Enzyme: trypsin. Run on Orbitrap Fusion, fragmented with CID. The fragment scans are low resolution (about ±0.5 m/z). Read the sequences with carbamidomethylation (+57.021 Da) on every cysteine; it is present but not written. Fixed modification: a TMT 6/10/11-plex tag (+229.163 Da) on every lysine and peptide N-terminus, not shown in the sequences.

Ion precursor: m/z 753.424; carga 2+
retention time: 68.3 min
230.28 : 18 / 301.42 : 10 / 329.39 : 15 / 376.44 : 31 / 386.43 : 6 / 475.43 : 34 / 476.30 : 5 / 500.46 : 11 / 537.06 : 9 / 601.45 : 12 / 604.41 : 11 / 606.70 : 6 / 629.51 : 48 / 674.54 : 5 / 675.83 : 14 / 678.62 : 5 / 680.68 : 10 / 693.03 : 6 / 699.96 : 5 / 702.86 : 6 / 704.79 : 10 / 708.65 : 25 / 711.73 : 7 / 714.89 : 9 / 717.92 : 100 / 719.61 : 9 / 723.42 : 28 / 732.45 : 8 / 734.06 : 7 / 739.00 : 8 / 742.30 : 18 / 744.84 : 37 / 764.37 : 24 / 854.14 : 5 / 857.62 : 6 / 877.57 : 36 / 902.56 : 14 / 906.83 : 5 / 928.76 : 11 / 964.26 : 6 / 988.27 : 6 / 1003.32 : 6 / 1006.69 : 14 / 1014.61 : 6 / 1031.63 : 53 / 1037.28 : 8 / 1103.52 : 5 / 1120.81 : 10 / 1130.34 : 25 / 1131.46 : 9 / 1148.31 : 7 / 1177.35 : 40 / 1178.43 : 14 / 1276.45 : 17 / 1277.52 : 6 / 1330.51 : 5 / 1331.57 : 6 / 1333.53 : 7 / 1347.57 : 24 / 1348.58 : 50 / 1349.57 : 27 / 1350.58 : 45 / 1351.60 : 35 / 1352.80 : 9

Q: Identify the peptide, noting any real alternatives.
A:
#1 VGNELCEVK, probability 99%

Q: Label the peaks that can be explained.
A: a1 (301.42), b1 (329.39), y1 (376.44), b2 (386.43), y2 (475.43), y2 M+1 (476.30), b3 (500.46), a4 (601.45), y3 (604.41), b4 (629.51), b5 (742.30), prec-H2O++ (744.84), y4 (764.37), y5 (877.57), b6 (902.56), y6 (1006.69), b7-NH3 (1014.61), b7 (1031.63), y7-NH3 (1103.52), y7 (1120.81), y8 (1177.35), y8 M+1 (1178.43)

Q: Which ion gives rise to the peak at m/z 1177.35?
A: m/z 1177.35 corresponds to y8, i.e. the last 8 residues (GNELCEVK), charge 1+.

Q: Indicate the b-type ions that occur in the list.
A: b1, b2, b3, b4, b5, b6 and b7.

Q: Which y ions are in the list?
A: y1, y2, y3, y4, y5, y6, y7 and y8.